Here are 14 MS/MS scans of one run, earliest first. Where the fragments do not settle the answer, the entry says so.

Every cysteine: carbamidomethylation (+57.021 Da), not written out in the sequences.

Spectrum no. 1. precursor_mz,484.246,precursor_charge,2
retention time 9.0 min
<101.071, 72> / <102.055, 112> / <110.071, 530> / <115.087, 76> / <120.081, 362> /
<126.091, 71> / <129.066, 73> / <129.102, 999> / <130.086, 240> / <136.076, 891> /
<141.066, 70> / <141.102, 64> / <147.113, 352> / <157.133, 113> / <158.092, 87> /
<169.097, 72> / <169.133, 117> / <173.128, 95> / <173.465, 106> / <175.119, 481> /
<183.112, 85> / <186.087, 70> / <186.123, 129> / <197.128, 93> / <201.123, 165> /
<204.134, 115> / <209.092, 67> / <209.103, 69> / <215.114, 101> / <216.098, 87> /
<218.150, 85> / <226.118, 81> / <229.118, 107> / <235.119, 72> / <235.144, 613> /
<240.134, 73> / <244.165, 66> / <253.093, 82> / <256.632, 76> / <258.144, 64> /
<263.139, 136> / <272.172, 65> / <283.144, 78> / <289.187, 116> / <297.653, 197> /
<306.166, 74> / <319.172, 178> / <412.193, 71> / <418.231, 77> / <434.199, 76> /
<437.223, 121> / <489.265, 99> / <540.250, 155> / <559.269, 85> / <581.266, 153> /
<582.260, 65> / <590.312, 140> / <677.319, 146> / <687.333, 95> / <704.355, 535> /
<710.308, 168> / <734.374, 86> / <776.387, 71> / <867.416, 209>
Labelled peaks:
147.11	y1
218.15	y2
289.19	y3
418.23	y4
489.27	y5
590.31	y6
704.36	y7
867.42	y8
263.14	b2
129.10	y1-H2O
130.09	y1-NH3
201.12	y2-NH3
687.33	y7-NH3
235.14	a2
102.06	imm(E)
136.08	imm(Y)
Putative peptide: VYNTAEAAK selected as M+1
Probability: 90%
Monoisotopic mass: 965.4818 Da
Cleavages seen: 8 of 8
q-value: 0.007
Measured neutral mass: 966.477 Da (M+1 peak)
Stretches of unproven order: none

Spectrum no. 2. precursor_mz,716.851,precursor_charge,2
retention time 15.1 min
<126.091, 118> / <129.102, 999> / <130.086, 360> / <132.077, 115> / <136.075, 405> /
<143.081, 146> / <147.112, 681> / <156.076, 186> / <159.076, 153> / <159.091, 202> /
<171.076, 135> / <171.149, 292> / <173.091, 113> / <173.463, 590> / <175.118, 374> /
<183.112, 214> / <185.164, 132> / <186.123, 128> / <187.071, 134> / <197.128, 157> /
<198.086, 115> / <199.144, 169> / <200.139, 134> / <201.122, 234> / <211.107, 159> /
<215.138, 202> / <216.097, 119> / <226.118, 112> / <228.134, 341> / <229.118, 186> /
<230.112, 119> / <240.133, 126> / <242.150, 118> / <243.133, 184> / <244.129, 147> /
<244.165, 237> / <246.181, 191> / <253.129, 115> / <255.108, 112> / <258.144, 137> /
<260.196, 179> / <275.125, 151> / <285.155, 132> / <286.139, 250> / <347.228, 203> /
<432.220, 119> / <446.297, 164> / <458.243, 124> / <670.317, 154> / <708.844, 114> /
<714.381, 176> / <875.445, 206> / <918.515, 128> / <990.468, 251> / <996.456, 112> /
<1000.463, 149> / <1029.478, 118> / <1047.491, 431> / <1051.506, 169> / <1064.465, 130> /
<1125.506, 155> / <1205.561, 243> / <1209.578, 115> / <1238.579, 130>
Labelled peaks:
147.11	y1
246.18	y2
347.23	y3
446.30	y4
875.45	y8
990.47	y9
1047.49	y10
1205.56	y12
228.13	b2
285.16	b3
129.10	y1-H2O
130.09	y1-NH3
1029.48	y10-H2O
211.11	b2-NH3
200.14	a2
198.09	GTG-H2O internal
216.10	GTG internal
Putative peptide: INGTGN(+0.98)GDQEVTVK
Probability: 99%
Monoisotopic mass: 1431.6842 Da
Cleavages seen: 9 of 13
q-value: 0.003
Measured neutral mass: 1431.687 Da
Stretches of unproven order: I1-N2, G7-E10

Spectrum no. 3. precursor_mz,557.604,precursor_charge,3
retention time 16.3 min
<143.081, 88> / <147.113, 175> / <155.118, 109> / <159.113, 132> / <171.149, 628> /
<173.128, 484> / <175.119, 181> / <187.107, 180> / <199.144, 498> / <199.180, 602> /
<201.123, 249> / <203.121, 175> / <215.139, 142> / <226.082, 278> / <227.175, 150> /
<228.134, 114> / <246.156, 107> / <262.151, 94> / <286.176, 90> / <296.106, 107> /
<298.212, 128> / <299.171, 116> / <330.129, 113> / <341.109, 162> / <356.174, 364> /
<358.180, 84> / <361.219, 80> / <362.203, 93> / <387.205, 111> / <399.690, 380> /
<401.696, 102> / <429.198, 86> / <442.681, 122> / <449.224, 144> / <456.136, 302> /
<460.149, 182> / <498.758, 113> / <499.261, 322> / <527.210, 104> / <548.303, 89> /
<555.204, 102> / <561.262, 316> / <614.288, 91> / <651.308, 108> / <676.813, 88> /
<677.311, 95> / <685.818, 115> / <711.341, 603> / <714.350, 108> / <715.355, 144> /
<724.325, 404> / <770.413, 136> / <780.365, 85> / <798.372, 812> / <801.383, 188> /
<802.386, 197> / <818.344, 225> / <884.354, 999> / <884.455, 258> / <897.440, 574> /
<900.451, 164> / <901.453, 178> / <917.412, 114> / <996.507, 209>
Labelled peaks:
147.11	y1
362.20	y4
499.26	y5
614.29	y6
711.34	y7
356.17	y7^2
798.37	y8
399.69	y8^2
897.44	y9
449.22	y9^2
996.51	y10
498.76	y10^2
201.12	y2-NH3
780.37	y8-H2O
226.08	b2-H2O
341.11	b3-H2O
456.14	b4-H2O
555.20	b5-H2O
286.18	VVS internal
298.21	VVV internal
330.13	DDV internal
429.20	DDVV internal
Putative peptide: ENDDVVVVSPDHSGAK selected as M+3
Probability: 99%
Monoisotopic mass: 1666.7798 Da
Cleavages seen: 8 of 15
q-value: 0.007
Measured neutral mass: 1669.790 Da (M+3 peak)
Stretches of unproven order: E1-V6, S13-A15

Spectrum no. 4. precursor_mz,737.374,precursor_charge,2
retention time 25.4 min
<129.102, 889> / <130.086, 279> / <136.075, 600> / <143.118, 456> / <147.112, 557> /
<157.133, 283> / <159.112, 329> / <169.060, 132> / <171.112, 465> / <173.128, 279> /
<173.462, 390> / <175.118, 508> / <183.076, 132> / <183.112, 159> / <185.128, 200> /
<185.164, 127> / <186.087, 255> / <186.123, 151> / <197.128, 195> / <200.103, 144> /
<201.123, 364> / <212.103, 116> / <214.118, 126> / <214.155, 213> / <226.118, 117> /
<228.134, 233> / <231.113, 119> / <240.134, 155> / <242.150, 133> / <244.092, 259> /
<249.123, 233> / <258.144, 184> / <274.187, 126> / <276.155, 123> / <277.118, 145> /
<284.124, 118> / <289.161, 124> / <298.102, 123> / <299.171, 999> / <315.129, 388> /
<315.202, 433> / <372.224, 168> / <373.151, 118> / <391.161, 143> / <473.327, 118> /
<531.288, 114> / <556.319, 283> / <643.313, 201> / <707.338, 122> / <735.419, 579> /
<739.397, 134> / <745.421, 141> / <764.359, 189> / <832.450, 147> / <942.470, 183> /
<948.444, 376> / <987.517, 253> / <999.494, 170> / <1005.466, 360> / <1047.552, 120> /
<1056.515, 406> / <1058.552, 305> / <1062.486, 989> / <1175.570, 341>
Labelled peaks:
147.11	y1
276.16	y2
707.34	y6
764.36	y7
948.44	y9
1005.47	y10
1062.49	y11
1175.57	y12
171.11	b2
299.17	b3
129.10	y1-H2O
130.09	y1-NH3
258.14	y2-H2O
643.31	y13-H2O^2
143.12	a2
212.10	GGP internal
228.13	IGG internal
Putative peptide: AVQIGGPSGGCLTEK
Probability: 90%
Monoisotopic mass: 1472.7293 Da
Cleavages seen: 9 of 14
Measured neutral mass: 1472.733 Da
Stretches of unproven order: A1-V2, P7-S8, G10-T13

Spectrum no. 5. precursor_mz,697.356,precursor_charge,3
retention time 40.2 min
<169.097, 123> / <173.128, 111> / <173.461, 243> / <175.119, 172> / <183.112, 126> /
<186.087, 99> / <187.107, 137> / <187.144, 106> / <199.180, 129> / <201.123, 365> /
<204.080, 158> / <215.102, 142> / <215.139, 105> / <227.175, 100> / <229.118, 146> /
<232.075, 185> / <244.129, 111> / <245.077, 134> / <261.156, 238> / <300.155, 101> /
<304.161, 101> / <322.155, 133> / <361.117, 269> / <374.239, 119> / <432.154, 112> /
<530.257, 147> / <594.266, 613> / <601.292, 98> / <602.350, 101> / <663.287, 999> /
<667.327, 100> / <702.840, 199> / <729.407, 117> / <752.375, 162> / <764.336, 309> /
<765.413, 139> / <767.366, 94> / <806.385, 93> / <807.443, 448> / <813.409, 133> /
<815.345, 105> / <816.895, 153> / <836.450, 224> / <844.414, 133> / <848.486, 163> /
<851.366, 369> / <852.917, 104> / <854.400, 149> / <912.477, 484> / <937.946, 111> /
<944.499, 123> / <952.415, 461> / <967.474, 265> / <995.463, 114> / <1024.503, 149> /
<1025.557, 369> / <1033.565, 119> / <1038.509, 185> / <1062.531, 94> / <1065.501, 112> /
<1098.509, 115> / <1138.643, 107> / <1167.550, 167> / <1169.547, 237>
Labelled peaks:
261.16	y2
374.24	y3
602.35	y5
765.41	y6
836.45	y7
1098.51	y9
1169.55	y10
244.13	y2-NH3
215.14	a2
Putative peptide: LEAIHKEVADM(+15.99)AYDIINK selected as M+1
Probability: 75%
Measured neutral mass: 2089.046 Da (M+1 peak)

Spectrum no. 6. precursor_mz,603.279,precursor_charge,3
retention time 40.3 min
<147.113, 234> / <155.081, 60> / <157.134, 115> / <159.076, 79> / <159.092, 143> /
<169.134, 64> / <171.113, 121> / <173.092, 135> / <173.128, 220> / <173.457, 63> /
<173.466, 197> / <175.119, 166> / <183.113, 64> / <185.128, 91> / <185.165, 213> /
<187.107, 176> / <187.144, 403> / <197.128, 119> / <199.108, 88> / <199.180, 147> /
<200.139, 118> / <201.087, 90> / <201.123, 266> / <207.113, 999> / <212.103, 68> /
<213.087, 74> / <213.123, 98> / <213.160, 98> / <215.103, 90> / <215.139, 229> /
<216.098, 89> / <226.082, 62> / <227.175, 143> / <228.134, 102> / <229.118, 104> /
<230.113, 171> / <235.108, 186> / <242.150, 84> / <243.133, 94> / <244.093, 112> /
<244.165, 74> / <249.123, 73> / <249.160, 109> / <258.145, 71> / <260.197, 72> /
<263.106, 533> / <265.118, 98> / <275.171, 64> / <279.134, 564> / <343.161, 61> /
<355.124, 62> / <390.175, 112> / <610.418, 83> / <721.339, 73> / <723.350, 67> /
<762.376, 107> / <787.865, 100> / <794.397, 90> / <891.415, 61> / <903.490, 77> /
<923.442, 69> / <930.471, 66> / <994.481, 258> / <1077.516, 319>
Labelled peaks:
147.11	y1
275.17	y2
762.38	y6
721.34	y12^2
235.11	b2
258.15	y2-NH3
207.11	a2
159.09	imm(W)
Putative peptide: SFEENLADHTAEWQK selected as M+3
Probability: 70%
Measured neutral mass: 1806.815 Da (M+3 peak)

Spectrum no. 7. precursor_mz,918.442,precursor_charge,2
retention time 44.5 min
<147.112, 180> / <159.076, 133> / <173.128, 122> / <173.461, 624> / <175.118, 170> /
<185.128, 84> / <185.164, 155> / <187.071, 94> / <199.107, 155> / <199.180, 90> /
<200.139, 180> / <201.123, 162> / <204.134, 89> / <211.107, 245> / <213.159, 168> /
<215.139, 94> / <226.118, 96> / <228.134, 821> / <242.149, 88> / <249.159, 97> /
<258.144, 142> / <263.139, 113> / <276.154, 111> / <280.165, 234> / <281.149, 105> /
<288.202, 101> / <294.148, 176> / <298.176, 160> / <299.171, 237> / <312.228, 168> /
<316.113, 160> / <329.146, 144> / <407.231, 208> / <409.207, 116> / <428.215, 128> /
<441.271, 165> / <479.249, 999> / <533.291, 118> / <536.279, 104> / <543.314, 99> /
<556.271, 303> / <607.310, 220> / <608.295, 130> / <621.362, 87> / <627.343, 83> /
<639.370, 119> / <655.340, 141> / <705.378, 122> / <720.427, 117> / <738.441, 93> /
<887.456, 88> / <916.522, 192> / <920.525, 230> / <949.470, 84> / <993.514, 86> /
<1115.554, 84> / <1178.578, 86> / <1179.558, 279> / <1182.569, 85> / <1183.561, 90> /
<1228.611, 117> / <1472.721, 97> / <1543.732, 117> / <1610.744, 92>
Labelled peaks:
147.11	y1
294.15	y2
407.23	y3
536.28	y4
607.31	y5
949.47	y8
1179.56	y10
228.13	b2
299.17	b3
428.22	b4
543.31	y5-CH4SO
1115.55	y10-CH4SO
211.11	b2-NH3
200.14	a2
316.11	AED internal
329.15	QAE internal
Putative peptide: VQAEDITEDNIAEIM(+15.99)K selected as M+1
Probability: 99%
Monoisotopic mass: 1833.8666 Da
Cleavages seen: 10 of 15
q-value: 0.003
Measured neutral mass: 1834.869 Da (M+1 peak)
Stretches of unproven order: V1-Q2, D5-I6, T7-E8, D9-I11

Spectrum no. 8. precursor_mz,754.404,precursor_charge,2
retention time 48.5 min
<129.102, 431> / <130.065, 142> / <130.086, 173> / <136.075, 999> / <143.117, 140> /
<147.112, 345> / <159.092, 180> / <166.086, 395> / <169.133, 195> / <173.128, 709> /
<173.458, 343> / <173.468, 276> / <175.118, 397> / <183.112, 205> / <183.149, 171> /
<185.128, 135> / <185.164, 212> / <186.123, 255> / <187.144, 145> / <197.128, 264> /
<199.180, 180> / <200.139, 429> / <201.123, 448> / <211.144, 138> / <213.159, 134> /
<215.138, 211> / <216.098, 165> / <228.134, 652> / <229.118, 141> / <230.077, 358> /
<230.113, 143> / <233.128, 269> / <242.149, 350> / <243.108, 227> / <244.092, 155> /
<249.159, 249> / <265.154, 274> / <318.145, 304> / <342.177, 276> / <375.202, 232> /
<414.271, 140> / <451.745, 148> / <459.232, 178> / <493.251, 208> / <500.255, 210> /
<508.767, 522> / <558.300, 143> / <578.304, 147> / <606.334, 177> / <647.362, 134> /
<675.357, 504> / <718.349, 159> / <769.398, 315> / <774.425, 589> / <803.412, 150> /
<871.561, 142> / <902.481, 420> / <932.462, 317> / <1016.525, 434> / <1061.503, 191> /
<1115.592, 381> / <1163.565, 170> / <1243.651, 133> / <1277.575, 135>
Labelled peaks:
166.09	y1
265.15	y2
197.13	b2
675.36	b8
774.43	b9
902.48	b10
451.75	b10^2
1016.53	b11
508.77	b11^2
1115.59	b12
558.30	b12^2
1243.65	b13
375.20	y3-H2O
500.26	b11-NH3^2
169.13	a2
647.36	a8
228.13	GGI internal
342.18	VQN internal
Putative peptide: VPHGGGGIVQNVQVF
Probability: 99%
Monoisotopic mass: 1506.7943 Da
Cleavages seen: 8 of 14
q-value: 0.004
Measured neutral mass: 1506.793 Da
Termini: one end was not made by the enzyme
Stretches of unproven order: V1-P2, H3-I8

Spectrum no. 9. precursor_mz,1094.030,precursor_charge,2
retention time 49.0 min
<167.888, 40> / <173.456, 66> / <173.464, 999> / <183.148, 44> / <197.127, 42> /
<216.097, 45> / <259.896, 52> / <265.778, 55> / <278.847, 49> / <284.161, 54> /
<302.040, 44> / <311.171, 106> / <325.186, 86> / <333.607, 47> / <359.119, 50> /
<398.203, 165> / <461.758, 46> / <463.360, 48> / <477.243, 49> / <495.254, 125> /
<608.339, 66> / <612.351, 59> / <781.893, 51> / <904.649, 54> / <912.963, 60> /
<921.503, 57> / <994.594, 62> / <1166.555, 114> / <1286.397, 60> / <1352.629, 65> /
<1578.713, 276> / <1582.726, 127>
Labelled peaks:
1166.56	y10
1352.63	y12
1578.71	y14
284.16	b3
398.20	b4
495.25	b5
608.34	b6
477.24	b5-H2O
311.17	PVN internal
325.19	NPI internal
Putative peptide: SPVNPIPEGEPVDEDYSTIK selected as M+1
Probability: 90%
Monoisotopic mass: 2185.0427 Da
Cleavages seen: 6 of 19
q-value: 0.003
Measured neutral mass: 2186.045 Da (M+1 peak)
Stretches of unproven order: S1-V3, P7-E8, G9-E10, P11-K20

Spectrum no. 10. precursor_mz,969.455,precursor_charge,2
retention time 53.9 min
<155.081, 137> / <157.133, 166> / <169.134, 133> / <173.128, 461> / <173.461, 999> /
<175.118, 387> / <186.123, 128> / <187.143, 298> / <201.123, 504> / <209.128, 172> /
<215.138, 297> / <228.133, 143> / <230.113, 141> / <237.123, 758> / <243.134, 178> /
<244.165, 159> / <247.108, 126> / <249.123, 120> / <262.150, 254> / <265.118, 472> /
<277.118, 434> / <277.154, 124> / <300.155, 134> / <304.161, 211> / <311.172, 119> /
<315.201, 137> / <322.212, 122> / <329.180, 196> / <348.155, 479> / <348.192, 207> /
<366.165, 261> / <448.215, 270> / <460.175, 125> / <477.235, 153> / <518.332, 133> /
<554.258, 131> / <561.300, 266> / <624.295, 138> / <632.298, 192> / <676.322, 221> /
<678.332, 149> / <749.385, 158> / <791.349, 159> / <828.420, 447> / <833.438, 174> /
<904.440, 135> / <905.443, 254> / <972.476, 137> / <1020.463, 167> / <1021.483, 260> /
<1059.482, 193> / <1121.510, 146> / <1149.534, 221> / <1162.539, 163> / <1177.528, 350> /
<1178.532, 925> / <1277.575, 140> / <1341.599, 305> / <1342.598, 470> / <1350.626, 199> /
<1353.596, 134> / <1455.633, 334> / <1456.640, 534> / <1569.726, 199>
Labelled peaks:
175.12	y1
304.16	y2
632.30	y5
828.42	y7
201.12	b2
348.19	b3
477.24	b4
173.13	a2
Putative peptide: TVFELADTDDPVAQEER selected as M+3
Probability: 75%
Measured neutral mass: 1936.895 Da (M+3 peak)

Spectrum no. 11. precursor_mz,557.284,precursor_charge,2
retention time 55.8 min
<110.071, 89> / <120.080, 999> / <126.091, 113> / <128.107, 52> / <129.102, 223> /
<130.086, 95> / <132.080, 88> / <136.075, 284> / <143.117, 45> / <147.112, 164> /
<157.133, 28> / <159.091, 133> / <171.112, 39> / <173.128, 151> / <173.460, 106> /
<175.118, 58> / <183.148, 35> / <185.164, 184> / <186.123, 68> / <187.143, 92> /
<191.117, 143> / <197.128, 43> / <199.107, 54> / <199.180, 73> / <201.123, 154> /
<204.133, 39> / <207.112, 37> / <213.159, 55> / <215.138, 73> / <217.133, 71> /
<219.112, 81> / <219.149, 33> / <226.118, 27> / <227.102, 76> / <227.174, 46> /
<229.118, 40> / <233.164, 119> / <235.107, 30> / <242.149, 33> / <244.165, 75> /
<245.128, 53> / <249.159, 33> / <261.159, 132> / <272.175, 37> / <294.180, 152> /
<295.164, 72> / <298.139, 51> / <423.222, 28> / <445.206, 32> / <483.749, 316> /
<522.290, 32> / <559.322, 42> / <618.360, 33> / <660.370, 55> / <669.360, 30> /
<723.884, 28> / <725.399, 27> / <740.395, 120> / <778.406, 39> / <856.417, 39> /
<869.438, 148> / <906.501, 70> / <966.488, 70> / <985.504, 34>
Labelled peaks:
147.11	y1
294.18	y2
423.22	y3
522.29	y4
669.36	y5
740.40	y6
869.44	y7
966.49	y8
483.75	y8^2
245.13	b2
445.21	b4
129.10	y1-H2O
130.09	y1-NH3
217.13	a2
298.14	PEA internal
120.08	imm(F)
Putative peptide: FPEAFVQ(+0.98)FK
Probability: 98%
Monoisotopic mass: 1112.5542 Da
Cleavages seen: 8 of 8
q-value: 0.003
Measured neutral mass: 1112.553 Da
Stretches of unproven order: none

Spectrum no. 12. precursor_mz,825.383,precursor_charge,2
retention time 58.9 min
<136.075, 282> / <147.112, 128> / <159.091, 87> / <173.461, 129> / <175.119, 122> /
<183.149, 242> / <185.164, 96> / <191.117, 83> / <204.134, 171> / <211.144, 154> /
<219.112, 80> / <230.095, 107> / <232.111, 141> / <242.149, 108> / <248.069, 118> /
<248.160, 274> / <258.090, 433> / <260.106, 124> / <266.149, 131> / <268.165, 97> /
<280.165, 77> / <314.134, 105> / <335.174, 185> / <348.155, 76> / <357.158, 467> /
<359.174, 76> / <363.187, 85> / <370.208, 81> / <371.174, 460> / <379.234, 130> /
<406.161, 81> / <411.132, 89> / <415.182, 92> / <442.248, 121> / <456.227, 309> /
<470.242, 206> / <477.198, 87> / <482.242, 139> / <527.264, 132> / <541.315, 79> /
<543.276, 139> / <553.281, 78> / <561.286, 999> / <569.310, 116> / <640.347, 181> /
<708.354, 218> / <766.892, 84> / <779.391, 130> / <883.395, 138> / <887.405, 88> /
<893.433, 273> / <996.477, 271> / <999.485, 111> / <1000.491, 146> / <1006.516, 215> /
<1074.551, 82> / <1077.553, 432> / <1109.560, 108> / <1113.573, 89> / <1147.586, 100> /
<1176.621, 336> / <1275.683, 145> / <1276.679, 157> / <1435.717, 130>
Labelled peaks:
147.11	y1
204.13	y2
335.17	y3
482.24	y4
553.28	y5
883.40	y8
996.48	y9
1109.56	y10
136.08	imm(Y)
Putative peptide: GASCYILNTDAFMGK selected as M+2
Probability: 90%
Monoisotopic mass: 1646.7433 Da
Cleavages seen: 8 of 14
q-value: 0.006
Measured neutral mass: 1648.751 Da (M+2 peak)
Stretches of unproven order: G1-Y5, N8-D10

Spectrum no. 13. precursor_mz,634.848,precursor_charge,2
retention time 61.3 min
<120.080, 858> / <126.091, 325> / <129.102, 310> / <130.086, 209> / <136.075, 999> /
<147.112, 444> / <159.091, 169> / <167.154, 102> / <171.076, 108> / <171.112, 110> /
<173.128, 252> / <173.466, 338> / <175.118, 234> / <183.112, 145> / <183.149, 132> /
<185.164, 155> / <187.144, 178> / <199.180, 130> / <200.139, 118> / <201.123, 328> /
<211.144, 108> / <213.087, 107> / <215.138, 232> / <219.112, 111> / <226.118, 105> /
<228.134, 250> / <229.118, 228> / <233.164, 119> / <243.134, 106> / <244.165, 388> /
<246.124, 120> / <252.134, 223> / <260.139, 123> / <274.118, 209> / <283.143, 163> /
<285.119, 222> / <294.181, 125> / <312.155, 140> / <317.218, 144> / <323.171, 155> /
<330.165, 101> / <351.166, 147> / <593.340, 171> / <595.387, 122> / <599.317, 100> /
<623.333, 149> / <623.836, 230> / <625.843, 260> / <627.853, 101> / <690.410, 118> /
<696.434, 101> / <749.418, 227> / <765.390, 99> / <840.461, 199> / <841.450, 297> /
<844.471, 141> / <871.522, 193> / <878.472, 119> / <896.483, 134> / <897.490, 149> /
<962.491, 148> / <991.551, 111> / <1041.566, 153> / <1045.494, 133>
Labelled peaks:
147.11	y1
294.18	y2
599.32	y5
840.46	y7
229.12	b2
330.17	b3
129.10	y1-H2O
130.09	y1-NH3
312.16	b3-H2O
201.12	a2
625.84	precursor-H2O^2
120.08	imm(F)
Putative peptide: IN(+0.98)TVLQSAFFK
Probability: 90%
Monoisotopic mass: 1267.6812 Da
Cleavages seen: 6 of 10
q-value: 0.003
Measured neutral mass: 1267.681 Da
Stretches of unproven order: I1-N2, L5-Q6, S7-F9

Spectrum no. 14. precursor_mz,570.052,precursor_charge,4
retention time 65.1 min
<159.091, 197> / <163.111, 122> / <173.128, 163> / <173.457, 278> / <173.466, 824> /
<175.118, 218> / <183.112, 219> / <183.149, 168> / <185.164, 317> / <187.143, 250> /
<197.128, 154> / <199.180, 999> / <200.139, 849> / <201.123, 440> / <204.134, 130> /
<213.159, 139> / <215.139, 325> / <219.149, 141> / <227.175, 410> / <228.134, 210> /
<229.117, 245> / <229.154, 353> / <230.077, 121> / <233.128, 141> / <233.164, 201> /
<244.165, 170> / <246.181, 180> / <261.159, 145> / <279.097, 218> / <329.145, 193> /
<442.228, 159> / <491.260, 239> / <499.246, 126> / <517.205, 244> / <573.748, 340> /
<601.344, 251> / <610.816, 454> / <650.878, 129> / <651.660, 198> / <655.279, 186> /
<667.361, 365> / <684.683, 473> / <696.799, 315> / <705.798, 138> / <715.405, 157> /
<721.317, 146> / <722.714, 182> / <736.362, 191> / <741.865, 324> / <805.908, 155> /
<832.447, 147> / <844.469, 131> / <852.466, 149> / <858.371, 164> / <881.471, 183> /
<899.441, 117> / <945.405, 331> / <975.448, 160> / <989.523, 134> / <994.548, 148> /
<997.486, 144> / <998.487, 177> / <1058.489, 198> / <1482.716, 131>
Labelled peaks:
175.12	y1
715.41	y6
852.47	y7
989.52	y8
601.34	y10^2
650.88	y11^2
228.13	b2
200.14	a2
Putative peptide: NLYDIDNQVLVHHIDQALR selected as M+1
Probability: 90%
Monoisotopic mass: 2275.1709 Da
Cleavages seen: 7 of 18
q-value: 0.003
Measured neutral mass: 2276.179 Da (M+1 peak)
Stretches of unproven order: N1-L2, Y3-Q8, L10-V11, I14-L18

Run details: Digest: trypsin. The instrument was Orbitrap Fusion, and the fragmentation method was HCD.